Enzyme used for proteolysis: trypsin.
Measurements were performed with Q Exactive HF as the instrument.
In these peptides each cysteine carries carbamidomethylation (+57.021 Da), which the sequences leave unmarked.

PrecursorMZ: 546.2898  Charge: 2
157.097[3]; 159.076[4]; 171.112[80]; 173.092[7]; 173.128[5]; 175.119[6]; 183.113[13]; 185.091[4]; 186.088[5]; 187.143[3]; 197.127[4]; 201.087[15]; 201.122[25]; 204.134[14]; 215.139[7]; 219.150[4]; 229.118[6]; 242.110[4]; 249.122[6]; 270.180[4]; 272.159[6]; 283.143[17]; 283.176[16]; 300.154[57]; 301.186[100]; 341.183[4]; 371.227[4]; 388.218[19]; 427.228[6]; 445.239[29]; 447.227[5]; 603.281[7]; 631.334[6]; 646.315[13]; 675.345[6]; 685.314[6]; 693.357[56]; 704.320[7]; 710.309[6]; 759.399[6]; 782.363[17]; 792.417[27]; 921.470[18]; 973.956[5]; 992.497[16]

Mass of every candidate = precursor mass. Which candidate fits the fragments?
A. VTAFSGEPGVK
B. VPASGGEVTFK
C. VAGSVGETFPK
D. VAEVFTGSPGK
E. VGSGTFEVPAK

D fits best.

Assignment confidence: 99%
Labelled peaks: {"y2": 204.134, "y3": 301.186, "y4": 388.218, "y5": 445.239, "y7": 693.357, "y8": 792.417, "y9": 921.470, "y10": 992.497, "b2": 171.112, "b3": 300.154, "y3-H2O": 283.176, "y5-H2O": 427.228, "y7-H2O": 675.345, "a3": 272.159, "internal SP-CO": 157.097, "internal TG": 159.076, "internal AE-CO": 173.092, "internal SP": 185.091, "internal AE": 201.087, "internal EV-CO": 201.122, "internal EV": 229.118, "internal GSP": 242.110, "internal FT": 249.122}